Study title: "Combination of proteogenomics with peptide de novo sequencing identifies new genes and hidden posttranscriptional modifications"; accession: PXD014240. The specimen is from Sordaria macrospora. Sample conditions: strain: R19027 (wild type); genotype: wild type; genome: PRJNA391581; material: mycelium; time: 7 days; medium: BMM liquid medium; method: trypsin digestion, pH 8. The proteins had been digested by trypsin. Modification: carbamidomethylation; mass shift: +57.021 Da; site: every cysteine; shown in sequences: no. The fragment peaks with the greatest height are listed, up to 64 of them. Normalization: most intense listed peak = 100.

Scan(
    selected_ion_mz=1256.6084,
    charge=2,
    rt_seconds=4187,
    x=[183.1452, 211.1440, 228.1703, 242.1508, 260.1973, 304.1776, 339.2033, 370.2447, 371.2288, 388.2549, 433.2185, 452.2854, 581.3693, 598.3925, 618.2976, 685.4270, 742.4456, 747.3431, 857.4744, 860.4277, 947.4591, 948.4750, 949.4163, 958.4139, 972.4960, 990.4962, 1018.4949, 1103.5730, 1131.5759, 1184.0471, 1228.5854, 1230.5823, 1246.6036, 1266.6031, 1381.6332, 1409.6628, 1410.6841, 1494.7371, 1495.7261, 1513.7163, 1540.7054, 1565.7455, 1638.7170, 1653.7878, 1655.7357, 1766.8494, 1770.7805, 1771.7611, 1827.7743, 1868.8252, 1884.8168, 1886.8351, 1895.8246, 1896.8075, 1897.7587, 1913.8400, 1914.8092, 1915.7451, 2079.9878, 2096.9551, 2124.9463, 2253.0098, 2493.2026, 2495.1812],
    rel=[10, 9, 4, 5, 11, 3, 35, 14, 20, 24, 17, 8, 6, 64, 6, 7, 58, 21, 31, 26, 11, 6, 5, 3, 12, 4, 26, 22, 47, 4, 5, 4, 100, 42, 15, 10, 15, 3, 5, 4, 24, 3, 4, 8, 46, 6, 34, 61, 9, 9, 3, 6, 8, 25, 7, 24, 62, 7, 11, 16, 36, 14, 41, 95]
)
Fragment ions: int(PI) 211.14, int(IQ) 242.15, y2 260.20, b2 304.18, int(PIQ) 339.20, y3-18 370.24, y3-17 371.23, y3 388.25, b3 433.22, int(PIQL) 452.29, y5-17 581.37, y5 598.39, b5 618.30, y6 685.43, y7 742.45, b6 747.34, y8 857.47, b7 860.43, b8 947.46, y9 972.50, a9 990.50, b9 1018.49, b10 1131.58, b11-18 1228.59, b11 1246.60, y11 1266.60, y12 1381.63, b12 1409.66, b13 1540.71, y14 1565.75, b14-17 1638.72, b14 1655.74, b15 1770.78, b16 1827.77, b17-18 1896.81, b17 1914.81, y19 2079.99, a19 2096.96, b19 2124.95, b20 2253.01
Possible identities:
- RFEGQELSAIDYMDDGSPIQLK [very strong]
Modified residues: none
Formula: C109H170N28O38S
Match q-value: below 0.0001
Observed mass: 2511.202 Da